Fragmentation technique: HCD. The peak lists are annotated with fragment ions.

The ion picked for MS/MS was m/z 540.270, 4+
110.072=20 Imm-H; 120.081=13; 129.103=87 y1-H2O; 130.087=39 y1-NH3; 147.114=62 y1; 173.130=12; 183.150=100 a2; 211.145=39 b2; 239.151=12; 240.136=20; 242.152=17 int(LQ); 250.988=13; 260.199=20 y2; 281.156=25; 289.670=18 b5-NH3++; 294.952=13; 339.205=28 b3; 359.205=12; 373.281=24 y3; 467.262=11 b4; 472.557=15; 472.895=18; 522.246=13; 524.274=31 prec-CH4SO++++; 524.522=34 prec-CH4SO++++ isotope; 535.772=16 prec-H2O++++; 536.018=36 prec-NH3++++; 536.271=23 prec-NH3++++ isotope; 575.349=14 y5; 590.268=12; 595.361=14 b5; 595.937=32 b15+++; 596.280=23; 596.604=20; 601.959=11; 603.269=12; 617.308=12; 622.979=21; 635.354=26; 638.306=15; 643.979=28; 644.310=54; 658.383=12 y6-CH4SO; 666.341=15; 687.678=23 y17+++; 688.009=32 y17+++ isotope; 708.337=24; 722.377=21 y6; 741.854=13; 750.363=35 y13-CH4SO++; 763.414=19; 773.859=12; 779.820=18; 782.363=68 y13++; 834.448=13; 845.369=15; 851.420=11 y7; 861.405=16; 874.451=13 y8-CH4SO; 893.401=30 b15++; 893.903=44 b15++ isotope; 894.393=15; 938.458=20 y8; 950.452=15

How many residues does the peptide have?
Number of residues: 18.

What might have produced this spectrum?
#1 PLQQKPYNNHSEM(ox)SDLLK, probability 99%

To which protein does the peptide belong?
m7GpppN-mRNA hydrolase (DCP2, Q8IU60), residues 295 to 312.